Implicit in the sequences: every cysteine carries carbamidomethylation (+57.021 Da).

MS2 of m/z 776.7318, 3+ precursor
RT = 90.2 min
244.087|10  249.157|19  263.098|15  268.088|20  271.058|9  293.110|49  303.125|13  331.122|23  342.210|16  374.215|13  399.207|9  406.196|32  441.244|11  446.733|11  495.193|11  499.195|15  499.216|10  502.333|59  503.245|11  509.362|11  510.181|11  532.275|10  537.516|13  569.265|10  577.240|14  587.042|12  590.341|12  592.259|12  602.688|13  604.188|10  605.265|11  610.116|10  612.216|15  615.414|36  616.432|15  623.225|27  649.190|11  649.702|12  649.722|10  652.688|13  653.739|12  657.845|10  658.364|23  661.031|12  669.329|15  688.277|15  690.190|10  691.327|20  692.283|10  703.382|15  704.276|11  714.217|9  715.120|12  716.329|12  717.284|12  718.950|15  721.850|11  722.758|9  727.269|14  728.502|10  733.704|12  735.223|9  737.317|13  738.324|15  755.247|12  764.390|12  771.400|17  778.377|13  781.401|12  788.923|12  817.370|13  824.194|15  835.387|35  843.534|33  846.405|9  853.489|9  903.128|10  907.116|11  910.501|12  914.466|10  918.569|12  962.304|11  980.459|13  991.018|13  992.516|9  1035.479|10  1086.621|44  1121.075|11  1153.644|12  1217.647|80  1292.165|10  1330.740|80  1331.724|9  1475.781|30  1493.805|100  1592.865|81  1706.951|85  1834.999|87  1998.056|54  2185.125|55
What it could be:
1. SGGEYELVYIMNEDILNLKK: 99%
Mods: none; Molecular formula: C104H166N24O34S; Mass error: +0.7 ppm; Matched intensity: 45%; Cleavages seen: 13 of 19; Measured neutral mass: 2327.174 Da
Peak annotations:
  1493.81 y12
  1835.00 y15
  1592.87 y13
  1330.74 y11
  1217.65 y10
  502.33 y4
  1998.06 y16
  293.11 internal EY
  1086.62 y9
  615.41 y5
  835.39 b8
  843.53 y7
  406.20 internal YEL
  1475.78 y12-H2O
  623.23 b6
  331.12 b4
  817.37 b8-H2O
  991.02 y16-NH3^2
  1121.08 y19^2
  728.50 y6
  853.49 y14^2

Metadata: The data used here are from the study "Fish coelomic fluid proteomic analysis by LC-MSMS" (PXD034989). Digestion of the proteins employed trypsin. Analysis was carried out on timsTOF Pro.